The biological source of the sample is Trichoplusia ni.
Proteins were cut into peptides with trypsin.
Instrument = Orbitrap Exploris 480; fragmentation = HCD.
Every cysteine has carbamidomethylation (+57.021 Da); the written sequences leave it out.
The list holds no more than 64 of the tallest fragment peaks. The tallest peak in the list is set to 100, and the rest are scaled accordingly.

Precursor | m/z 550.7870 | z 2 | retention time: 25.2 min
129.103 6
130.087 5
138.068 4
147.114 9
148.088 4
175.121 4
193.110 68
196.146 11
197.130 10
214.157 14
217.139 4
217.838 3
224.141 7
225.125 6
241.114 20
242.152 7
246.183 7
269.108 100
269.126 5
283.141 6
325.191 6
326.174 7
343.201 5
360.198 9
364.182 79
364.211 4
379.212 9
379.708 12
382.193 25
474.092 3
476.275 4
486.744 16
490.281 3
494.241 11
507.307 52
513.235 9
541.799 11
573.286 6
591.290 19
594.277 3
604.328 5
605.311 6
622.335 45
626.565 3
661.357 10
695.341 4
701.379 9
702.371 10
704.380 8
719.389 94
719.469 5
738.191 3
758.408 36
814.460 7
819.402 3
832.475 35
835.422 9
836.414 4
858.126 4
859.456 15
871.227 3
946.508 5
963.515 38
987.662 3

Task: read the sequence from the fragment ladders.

Precursor record: m/z 550.7870 | charge 2+ | neutral mass 1099.559 Da.

In the y series, reading runs from the C-terminus and begins at water plus a proton (19.018):
y1 147.114: +128.096 = K
y? 507.307: +360.193 = a gap, left open
y? 622.335: +115.028 = tentatively D
y? 719.389: +97.054 = P
y? 832.475: +113.086 = L/I
y? 963.515: +131.040 = M
Going from the last y ion to the whole peptide (MH+): 137.05 = H

Starting from a proton (1.007), the b series reads from the N-terminus:
b2 269.108: +268.101 = perhaps H + M (order unknown)
b3 382.193: +113.085 = L/I
b5 594.277: +212.084 = perhaps D + P (order unknown)

These singly charged ions give only part of the sequence: HMLP<115.028><360.193>K. L = Leu or Ile.

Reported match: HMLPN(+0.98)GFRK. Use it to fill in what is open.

115.028 = N(+0.98) (calculated 115.027)
360.193 = GFR (calculated 360.191)
Calculated mass 1099.560 Da; observed 1099.559 Da.

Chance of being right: 99%
Assigned peaks:
  129.103 y1-H2O
  130.087 y1-NH3
  147.114 y1
  241.114 a2
  269.108 b2
  326.174 internal LPN(+0.98)
  360.198 y6^2
  364.182 b3-H2O
  382.193 b3
  490.281 y4-NH3
  507.307 y4
  573.286 internal PN(+0.98)GFR
  594.277 b5
  605.311 y5-NH3
  622.335 y5
  719.389 y6
  832.475 y7
  963.515 y8